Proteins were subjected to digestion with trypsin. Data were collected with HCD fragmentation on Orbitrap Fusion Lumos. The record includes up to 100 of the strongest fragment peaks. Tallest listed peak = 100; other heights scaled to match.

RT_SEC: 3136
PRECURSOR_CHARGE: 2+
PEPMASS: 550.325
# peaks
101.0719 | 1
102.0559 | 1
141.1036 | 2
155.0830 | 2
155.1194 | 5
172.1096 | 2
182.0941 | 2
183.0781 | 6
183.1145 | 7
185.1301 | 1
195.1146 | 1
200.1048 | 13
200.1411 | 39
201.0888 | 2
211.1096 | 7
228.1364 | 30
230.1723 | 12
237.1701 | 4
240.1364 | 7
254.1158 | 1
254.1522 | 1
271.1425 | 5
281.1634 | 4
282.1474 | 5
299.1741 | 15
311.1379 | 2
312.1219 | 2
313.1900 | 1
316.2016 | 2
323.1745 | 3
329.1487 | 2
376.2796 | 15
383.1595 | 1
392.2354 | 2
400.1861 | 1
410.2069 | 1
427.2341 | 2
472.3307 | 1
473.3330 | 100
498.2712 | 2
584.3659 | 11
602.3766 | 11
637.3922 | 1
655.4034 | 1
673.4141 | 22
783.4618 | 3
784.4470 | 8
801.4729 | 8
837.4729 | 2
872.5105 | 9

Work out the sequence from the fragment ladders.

The precursor is at m/z 550.325, its charge is 2+, and its neutral mass is 1098.635 Da.

y series (read from the C-terminus; start 19.018, water plus a proton):
y1 376.2796: +357.2618 = K(+229.16)
y2 473.3330: +97.0534 = P
y3 602.3766: +129.0436 = E
y4 673.4141: +71.0375 = A
y5 801.4729: +128.0588 = Q
y6 872.5105: +71.0376 = A
The gap from the last y ion to the whole peptide (MH+) is 227.13, which corresponds to a gap (could be A + R, or L/I + N, or Q + V, in either order)

Series: b; read from: N-terminus; start: a proton (1.007):
b2 228.1364: +227.1291 = a gap (could be A + R, or L/I + N, or Q + V, in either order)
b3 299.1741: +71.0377 = A
b4 427.2341: +128.0600 = Q
b5 498.2712: +71.0371 = A
The last b ion falls 583.36 short of MH+ minus water, which corresponds to a gap that this step does not resolve

These singly charged ions give only part of the sequence: [gap 227.1291]AQAEPK(tmt).

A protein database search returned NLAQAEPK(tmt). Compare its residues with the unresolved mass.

Gap 227.1291 -> NL (227.127)
The peptide's calculated mass is 1098.624 Da.

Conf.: 0.99
Ion assignments: 473.33 (y2) | 200.14 (a2) | 228.14 (b2) | 673.41 (y4) | 376.28 (y1) | 299.17 (b3) | 200.10 (internal-AQ) | 230.17 (tag ion) | 584.37 (y3-18) | 602.38 (y3) | 872.51 (y6) | 801.47 (y5) | 784.45 (y5-17) | 211.11 (b2-17) | 183.08 (internal-AE-18) | 282.15 (b3-17) | 271.14 (internal-AQA) | 281.16 (b3-18) | 783.46 (y5-18) | 392.24 (y5-18^2+) | 329.15 (internal-QAE) | 311.14 (internal-QAE-18) | 498.27 (b5) | 172.11 (internal-AQ-28) | 201.09 (internal-AE) | 427.23 (b4) | 101.07 (imm(Q)) | 410.21 (b4-17) | 102.06 (imm(E)) | 185.13 (internal-LA) | 655.40 (y4-18) | 400.19 (internal-AQAE) | 313.19 (internal-LAQ)